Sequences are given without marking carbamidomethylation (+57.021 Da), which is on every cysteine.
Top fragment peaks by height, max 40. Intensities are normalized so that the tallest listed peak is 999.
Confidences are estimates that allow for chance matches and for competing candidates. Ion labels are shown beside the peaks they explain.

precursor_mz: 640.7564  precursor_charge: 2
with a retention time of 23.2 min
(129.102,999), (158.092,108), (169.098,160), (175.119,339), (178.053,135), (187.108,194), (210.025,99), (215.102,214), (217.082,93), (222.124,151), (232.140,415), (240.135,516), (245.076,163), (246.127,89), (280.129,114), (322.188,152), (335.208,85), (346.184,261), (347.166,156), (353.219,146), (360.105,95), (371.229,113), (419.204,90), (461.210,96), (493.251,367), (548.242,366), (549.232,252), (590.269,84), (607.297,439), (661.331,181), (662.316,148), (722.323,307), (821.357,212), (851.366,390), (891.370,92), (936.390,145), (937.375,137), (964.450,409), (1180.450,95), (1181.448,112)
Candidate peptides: unknown

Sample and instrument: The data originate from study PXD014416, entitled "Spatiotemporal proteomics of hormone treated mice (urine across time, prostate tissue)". organism=Mus musculus. The sample: material: urine; treatment: untreated (before hormone pellet); time: 0 weeks. Cleavage enzyme: trypsin. Run on Q Exactive, fragmented with HCD.